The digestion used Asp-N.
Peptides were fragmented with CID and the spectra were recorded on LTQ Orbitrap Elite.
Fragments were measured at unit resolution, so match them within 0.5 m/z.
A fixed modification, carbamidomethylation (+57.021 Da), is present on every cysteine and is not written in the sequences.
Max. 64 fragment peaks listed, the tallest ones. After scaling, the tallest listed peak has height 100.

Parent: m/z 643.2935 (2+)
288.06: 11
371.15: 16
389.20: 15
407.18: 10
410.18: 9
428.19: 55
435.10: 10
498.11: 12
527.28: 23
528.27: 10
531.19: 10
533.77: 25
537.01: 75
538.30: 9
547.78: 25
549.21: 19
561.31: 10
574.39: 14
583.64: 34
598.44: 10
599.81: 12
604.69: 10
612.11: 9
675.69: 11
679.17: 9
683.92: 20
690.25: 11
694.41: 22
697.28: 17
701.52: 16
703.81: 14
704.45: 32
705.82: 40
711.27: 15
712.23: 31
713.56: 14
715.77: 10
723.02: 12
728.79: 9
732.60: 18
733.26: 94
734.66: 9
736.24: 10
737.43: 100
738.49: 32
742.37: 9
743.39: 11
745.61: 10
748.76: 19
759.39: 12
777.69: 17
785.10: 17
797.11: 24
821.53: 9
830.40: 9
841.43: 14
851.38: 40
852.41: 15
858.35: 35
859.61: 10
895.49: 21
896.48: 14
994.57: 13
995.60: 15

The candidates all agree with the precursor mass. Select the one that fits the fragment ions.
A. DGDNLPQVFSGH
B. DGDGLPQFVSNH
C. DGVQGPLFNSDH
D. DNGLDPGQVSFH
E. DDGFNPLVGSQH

E = DDGFNPLVGSQH. Matched b and y ions: 2 for A, 2 for B, 1 for C, 4 for D and 11 for E.

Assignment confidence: almost certain
Fragment assignments: b3 at 288.06, y3 at 371.15, a4 at 407.18, y4-H2O at 410.18, y4 at 428.19, b4 at 435.10, y5 at 527.28, y5 13C at 528.27, b5-H2O at 531.19, b5 at 549.21, y7 at 737.43, y7 13C at 738.49, b7 at 759.39, b8-NH3 at 841.43, y8 at 851.38, y8 13C at 852.41, b8 at 858.35